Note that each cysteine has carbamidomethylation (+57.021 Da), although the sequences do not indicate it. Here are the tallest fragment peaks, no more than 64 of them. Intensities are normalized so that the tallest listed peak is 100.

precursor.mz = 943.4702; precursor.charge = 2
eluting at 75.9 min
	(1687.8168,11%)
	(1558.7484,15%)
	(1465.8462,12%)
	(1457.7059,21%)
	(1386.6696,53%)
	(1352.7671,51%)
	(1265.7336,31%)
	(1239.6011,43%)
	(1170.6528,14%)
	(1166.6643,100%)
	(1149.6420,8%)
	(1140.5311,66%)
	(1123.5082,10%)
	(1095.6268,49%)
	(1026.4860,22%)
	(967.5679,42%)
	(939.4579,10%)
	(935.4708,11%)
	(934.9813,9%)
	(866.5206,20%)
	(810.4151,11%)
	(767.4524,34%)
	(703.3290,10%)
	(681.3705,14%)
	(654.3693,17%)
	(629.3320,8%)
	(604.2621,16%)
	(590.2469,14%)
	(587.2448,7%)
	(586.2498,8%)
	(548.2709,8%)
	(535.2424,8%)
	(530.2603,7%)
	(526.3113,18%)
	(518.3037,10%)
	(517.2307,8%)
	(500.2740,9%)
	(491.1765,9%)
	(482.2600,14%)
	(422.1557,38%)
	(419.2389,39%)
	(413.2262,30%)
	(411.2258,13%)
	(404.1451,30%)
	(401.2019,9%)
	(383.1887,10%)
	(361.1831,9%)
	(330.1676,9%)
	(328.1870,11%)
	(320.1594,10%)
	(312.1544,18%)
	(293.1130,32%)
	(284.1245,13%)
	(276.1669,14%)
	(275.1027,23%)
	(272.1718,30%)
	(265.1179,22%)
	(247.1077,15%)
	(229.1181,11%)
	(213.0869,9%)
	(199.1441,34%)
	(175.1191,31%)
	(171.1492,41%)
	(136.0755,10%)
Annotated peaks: y1+ at 175.1191, y2+ at 272.1718, y3+ at 419.2389, y4+ at 518.3037, y5+ at 681.3705, y6+ at 810.4151, y7+ at 939.4579, y8+ at 1026.4860, y9+ at 1140.5311, y10+ at 1239.6011, y11+ at 1386.6696, y12+ at 1457.7059, y13+ at 1558.7484, b2+ at 199.1441, b3+ at 328.1870, b5+ at 500.2740, y9-NH3+ at 1123.5082, b4-H2O+ at 411.2258, b5-H2O+ at 482.2600, b6-H2O+ at 629.3320, a2+ at 171.1492, internal VET-H2O at 312.1544, internal TAF at 320.1594, internal VET at 330.1676, internal VETA at 401.2019, Y immonium at 136.0755
Candidates, best first:
1. VVETAFVNSEEYVFPR (confidence 99%)
Precursor mass error: +0.0 ppm | Matched intensity: 42% | Source protein: tRNA-2-methylthio-N(6)-dimethylallyladenosine synthase (miaB, Q1D5V7) | Protein positions: 122-137 | Order not shown by the fragments: none
Further peaks fit a co-eluting peptide: EYELSVAQTVLQIHTR [z=2] - y2+ at 276.1669, b2+ at 293.1130, y3+ at 413.2262, b3+ at 422.1557, y4+ at 526.3113, b4+ at 535.2424, y5+ at 654.3693, y6+ at 767.4524, y7+ at 866.5206, y8+ at 967.5679, y9+ at 1095.6268, y10+ at 1166.6643, y11+ at 1265.7336, y12+ at 1352.7671, y13+ at 1465.8462

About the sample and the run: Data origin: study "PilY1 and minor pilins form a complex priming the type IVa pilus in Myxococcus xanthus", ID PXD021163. organism=Myxococcus xanthus DK 1622. Recorded for this sample: strain: DK1622 derivative. The sample was digested using trypsin. The instrument in this experiment was Q Exactive.